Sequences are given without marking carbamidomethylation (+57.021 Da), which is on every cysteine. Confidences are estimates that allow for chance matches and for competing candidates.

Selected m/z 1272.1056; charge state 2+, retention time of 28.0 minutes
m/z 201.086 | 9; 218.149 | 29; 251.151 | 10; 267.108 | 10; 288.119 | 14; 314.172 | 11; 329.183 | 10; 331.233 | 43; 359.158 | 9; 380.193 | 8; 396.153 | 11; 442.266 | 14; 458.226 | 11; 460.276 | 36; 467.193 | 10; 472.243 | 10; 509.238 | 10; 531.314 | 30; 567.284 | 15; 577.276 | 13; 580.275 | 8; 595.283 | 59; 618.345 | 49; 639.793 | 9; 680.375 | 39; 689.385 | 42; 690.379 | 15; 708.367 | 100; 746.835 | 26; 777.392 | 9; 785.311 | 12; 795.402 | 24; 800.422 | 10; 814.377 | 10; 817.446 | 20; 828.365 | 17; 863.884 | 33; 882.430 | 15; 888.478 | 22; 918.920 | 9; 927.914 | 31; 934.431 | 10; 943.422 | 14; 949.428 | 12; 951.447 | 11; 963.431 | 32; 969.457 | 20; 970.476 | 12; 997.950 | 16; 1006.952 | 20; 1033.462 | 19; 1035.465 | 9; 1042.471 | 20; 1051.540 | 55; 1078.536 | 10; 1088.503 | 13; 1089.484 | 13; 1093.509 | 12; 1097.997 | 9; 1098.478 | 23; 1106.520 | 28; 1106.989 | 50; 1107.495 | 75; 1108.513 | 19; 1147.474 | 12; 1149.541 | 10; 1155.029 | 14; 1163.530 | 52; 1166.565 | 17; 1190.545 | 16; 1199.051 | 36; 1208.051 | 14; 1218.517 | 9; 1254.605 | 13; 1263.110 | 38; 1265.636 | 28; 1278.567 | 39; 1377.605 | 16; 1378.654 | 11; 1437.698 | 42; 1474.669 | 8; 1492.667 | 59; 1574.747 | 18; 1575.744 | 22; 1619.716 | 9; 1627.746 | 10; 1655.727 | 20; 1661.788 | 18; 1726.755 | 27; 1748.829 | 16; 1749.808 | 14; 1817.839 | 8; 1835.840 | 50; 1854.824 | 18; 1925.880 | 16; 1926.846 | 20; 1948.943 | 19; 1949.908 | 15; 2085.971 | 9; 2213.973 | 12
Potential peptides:
- KAEEHISSSHGDVDYAQASAELAK, 99%
Modifications: none | Molecular formula: C107H167N31O41 | Calculated mass: 2542.1936 Da | Explained intensity: 86% | Cleavages seen: 22 of 23 | Observed mass: 2542.197 Da | Order not shown by the fragments: A2-E3
Peak annotations: 201.086 (int. AE); 218.149 (y2); 251.151 (int. HI); 267.108 (int. EH); 288.119 (int. SAE); 314.172 (int. AEL); 329.183 (b3); 331.233 (y3); 359.158 (int. ASAE); 380.193 (int. EHI); 396.153 (int. EEH); 442.266 (y4-H2O); 458.226 (b4); 460.276 (y4); 509.238 (int. EEHI); 531.314 (y5); 567.284 (a5); 577.276 (b5-H2O); 595.283 (b5); 618.345 (y6); 639.793 (b12++); 680.375 (a6); 689.385 (y7); 708.367 (b6); 746.835 (b14++); 777.392 (b7-H2O); 795.402 (b7); 800.422 (y8-NH3); 817.446 (y8); 828.365 (b15++); 863.884 (b16++); 882.430 (b8); 888.478 (y9); 918.920 (b17-H2O++); 927.914 (b17++); 951.447 (b9-H2O); 963.431 (b18++); 969.457 (b9); 997.950 (b19-H2O++); 1006.952 (b19++); 1033.462 (b20-H2O++); 1042.471 (b20++); 1051.540 (y10); 1088.503 (b10-H2O); 1089.484 (b10-NH3); 1097.997 (b21-H2O++); 1098.478 (b21-NH3++); 1106.520 (b10); 1106.989 (b21++); 1107.495 (b21++ isotope); 1149.541 (y11-NH3); 1155.029 (b22-NH3++); 1163.530 (b11); 1166.565 (y11); 1190.545 (b23-NH3++); 1199.051 (b23++); 1208.051 (y23++); 1263.110 (precursor-H2O++); 1265.636 (y12); 1278.567 (b12); 1437.698 (y14); 1474.669 (b14-H2O); 1492.667 (b14); 1574.747 (y15); 1575.744 (y15 isotope); 1655.727 (b15); 1661.788 (y16); 1726.755 (b16); 1748.829 (y17); 1817.839 (y18-H2O); 1835.840 (y18); 1854.824 (b17); 1925.880 (b18); 1948.943 (y19); 2085.971 (y20)

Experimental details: The sample originates from Escherichia coli. The protease here was trypsin. Instrument: Q Exactive (fragmentation by HCD).